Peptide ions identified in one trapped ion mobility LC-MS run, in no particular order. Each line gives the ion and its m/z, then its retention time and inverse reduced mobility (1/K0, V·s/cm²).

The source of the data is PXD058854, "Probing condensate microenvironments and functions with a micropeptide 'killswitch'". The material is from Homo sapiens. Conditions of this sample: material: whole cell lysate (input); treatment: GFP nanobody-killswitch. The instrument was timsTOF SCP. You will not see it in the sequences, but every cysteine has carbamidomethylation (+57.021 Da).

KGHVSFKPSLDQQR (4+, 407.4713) RT 15.8 min; 1/K0 = 0.737
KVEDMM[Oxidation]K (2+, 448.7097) RT 13.3 min; 1/K0 = 0.764
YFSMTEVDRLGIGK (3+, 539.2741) RT 40.6 min; 1/K0 = 0.838
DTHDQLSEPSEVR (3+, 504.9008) RT 17.2 min; 1/K0 = 0.773
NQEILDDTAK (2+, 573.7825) RT 18.4 min; 1/K0 = 0.910
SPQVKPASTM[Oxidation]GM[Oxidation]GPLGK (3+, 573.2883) RT 28.0 min; 1/K0 = 0.829
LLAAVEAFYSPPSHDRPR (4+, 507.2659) RT 38.1 min; 1/K0 = 0.817
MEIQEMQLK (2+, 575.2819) RT 31.5 min; 1/K0 = 0.919
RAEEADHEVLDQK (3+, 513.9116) RT 12.5 min; 1/K0 = 0.824
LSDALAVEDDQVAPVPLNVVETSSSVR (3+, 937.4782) RT 50.2 min; 1/K0 = 1.039
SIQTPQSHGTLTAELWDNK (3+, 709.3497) RT 35.8 min; 1/K0 = 0.970
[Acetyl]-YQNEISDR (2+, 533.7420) RT 14.6 min; 1/K0 = 0.839
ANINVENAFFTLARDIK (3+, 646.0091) RT 57.0 min; 1/K0 = 0.911
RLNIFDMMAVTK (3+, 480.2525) RT 47.9 min; 1/K0 = 0.771
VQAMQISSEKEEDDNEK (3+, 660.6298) RT 16.4 min; 1/K0 = 0.910
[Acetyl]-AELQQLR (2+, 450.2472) RT 31.3 min; 1/K0 = 0.816
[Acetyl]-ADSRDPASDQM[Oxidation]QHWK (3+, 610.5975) RT 22.0 min; 1/K0 = 0.857
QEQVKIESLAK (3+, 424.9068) RT 21.7 min; 1/K0 = 0.760
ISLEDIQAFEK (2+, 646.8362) RT 43.3 min; 1/K0 = 0.943
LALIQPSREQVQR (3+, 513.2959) RT 25.9 min; 1/K0 = 0.778
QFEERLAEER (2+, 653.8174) RT 18.4 min; 1/K0 = 0.961